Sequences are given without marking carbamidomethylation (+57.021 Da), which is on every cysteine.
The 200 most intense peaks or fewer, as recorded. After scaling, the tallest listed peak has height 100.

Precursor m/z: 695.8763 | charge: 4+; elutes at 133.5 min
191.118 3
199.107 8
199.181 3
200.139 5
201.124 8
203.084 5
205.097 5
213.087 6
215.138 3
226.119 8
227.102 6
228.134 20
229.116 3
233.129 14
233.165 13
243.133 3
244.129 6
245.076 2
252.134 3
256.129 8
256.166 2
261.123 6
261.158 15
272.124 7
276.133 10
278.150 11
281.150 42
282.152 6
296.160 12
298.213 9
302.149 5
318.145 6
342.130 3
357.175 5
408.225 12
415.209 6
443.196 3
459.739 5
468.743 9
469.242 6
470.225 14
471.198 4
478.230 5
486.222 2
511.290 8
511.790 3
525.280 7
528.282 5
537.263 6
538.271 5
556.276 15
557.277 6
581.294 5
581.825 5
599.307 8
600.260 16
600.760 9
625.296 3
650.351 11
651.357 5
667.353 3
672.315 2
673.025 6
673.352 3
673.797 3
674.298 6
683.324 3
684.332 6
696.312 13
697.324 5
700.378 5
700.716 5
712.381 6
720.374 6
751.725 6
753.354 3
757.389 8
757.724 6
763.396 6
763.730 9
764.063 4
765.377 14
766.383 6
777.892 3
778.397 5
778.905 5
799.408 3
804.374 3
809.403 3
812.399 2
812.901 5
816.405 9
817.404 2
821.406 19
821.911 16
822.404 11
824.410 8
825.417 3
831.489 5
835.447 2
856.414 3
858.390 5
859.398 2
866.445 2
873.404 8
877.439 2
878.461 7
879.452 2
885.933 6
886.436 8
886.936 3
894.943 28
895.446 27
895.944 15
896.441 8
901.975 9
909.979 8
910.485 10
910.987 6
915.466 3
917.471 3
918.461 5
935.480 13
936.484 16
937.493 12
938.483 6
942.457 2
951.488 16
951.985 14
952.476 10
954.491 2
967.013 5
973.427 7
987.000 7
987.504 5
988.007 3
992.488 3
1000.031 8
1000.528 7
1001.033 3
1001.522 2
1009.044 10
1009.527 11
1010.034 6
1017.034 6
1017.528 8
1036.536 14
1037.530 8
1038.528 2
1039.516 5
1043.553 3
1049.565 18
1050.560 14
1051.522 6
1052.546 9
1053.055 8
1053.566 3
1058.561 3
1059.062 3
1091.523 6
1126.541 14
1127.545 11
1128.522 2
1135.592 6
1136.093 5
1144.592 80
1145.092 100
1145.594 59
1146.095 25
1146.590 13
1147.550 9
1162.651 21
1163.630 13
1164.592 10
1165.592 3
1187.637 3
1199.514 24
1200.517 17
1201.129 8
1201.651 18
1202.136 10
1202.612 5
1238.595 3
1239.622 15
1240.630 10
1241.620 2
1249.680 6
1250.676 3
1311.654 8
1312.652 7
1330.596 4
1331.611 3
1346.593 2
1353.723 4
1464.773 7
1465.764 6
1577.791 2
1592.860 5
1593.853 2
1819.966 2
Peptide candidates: {"SPATELISHIISSQKPEPTVGDLVVY": 0.99}
Elemental formula: C125H202N30O41; Matched intensity: 39%; Backbone bonds with an ion: 18 of 25; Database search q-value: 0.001; From protein: Death domain-containing protein (NEMVEDRAFT_v1g237924, A7RFT1); Location: 557-582; Species: Nematostella vectensis; Measured neutral mass: 2779.476 Da; Cleavage: one end was not made by the enzyme
Explained peaks:
a3	228.134
b3	256.129
int(VGD)	272.124
y2	281.150
y2 M+1	282.152
b4	357.175
b9-H2O 2+	459.739
b9 2+	468.743
b9 2+ M+1	469.242
int(PTVGD)	470.225
b5	486.222
b10 2+	525.280
b6-H2O	581.294
b11 2+	581.825
b6	599.307
y12-NH3 2+	650.351
b19 3+	673.025
b7	712.381
y14-H2O 2+	757.389
b22 3+	763.396
b22 3+ M+1	763.730
b22 3+ M+2	764.063
b8	799.408
y16 2+	866.445
b17 2+	909.979
b17 2+ M+1	910.485
b17 2+ M+2	910.987
b9-H2O	918.461
b9	936.484
b9 M+1	937.493
b19-H2O 2+	1000.031
b19-H2O 2+ M+1	1000.528
b19-H2O 2+ M+2	1001.033
b19 2+	1009.044
b10	1049.565
b10 M+1	1050.560
b20 2+	1058.561
b20 2+ M+1	1059.062
b22-H2O 2+	1135.592
b22-H2O 2+ M+1	1136.093
b22 2+	1144.592
b22 2+ M+1	1145.092
b22 2+ M+2	1145.594
b22 2+ M+3	1146.095
b11	1162.651
b23 2+	1201.129
b12	1249.680
b12 M+1	1250.676
b14	1464.773
b14 M+1	1465.764
b15	1592.860
b15 M+1	1593.853

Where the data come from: The sample was obtained from Nematostella vectensis. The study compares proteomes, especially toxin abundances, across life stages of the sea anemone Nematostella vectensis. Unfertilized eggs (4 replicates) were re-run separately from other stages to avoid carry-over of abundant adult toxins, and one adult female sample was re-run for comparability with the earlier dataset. Protease: trypsin. Spectra were recorded on Q Exactive using HCD fragmentation.